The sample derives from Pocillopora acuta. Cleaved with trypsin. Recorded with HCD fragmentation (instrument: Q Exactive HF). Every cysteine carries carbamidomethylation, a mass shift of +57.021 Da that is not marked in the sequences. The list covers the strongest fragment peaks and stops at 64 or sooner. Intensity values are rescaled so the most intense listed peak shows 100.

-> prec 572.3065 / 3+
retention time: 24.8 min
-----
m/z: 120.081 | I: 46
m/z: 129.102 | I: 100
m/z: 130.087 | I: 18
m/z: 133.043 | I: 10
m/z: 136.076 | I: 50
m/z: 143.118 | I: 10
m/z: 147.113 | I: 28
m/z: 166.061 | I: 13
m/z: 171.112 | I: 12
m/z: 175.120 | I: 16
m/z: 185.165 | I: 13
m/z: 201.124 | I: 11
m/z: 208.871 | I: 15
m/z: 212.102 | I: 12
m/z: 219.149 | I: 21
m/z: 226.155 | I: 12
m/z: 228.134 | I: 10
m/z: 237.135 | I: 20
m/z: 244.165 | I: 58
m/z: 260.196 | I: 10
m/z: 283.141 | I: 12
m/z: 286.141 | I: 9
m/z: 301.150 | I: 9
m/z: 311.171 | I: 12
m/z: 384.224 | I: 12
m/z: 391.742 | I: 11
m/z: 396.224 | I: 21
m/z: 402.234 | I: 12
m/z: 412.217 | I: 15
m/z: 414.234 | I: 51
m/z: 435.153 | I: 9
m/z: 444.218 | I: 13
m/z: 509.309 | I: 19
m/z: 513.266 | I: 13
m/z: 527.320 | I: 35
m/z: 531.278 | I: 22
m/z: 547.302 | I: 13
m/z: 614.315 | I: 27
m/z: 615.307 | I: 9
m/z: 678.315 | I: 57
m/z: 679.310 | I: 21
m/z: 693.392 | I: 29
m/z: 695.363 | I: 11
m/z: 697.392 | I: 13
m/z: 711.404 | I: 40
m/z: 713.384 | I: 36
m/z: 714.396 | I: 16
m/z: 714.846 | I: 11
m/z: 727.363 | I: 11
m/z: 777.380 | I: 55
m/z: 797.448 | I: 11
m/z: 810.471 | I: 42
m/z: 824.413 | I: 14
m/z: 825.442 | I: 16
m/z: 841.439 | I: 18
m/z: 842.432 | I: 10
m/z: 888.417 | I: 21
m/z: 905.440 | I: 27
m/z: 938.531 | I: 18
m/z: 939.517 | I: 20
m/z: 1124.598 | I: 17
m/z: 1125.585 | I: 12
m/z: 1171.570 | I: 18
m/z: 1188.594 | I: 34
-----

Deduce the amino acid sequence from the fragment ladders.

With a charge of 3+, the precursor at m/z 572.3065 amounts to 1713.898 Da as a neutral molecule.

Stepping through the y ions from the C-terminus, beginning from water plus a proton (19.018):
y1 147.113: +128.095 = K
y2 244.165: +97.052 = P
y4 402.234: +158.069 = a gap that fits A + S, or G + T (order open)
y5 531.278: +129.044 = E
y6 678.315: +147.037 = M(+15.99)
y7 777.380: +99.065 = V
y8 905.440: +128.060 = Q
y 1188.594: +283.154 = an unassigned stretch
Interval from the last y ion to the full peptide (MH+): 526.31 = an unassigned stretch

Take a proton (1.007) as the start and read the b series from the N-terminus:
b2 171.112: +170.105 = a gap that fits A + V, or G + L/I (order open)
b3 286.141: +115.029 = D
b4 414.234: +128.093 = K
b5 527.320: +113.086 = L/I
b7 711.404: +184.084 = a gap that fits P + S (order open)
b8 810.471: +99.067 = V
b9 938.531: +128.060 = Q

Combined: [170.105 Da]DKL[184.084 Da]VQVM[+15.9949]E[158.069 Da]PK. These steps give only the mass of each gap. Each L may be isoleucine.

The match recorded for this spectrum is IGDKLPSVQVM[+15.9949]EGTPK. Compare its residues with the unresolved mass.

- IG: calculated 170.106, observed 170.105
- PS: calculated 184.085, observed 184.084
- GT: calculated 158.069, observed 158.069
Peptide mass: 1713.897 Da (calculated).

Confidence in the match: 0.99
Explained peaks: 147.113: y1+ | 244.165: y2+ | 402.234: y4+ | 531.278: y5+ | 678.315: y6+ | 777.380: y7+ | 905.440: y8+ | 1188.594: y11+ | 171.112: b2+ | 286.141: b3+ | 414.234: b4+ | 527.320: b5+ | 711.404: b7+ | 810.471: b8+ | 938.531: b9+ | 129.102: y1-H2O+ | 130.087: y1-NH3+ | 226.155: y2-H2O+ | 384.224: y4-H2O+ | 513.266: y5-H2O+ | 614.315: y6-CH4SO+ | 713.384: y7-CH4SO+ | 841.439: y8-CH4SO+ | 888.417: y8-NH3+ | 444.218: y8-H2O++ | 1124.598: y11-CH4SO+ | 1171.570: y11-NH3+ | 396.224: b4-H2O+ | 509.309: b5-H2O+ | 693.392: b7-H2O+ | 143.118: a2+ | 228.134: int VQ | 301.150: int GDK | 412.217: int PSVQ | 435.153: int M[+15.9949]EGT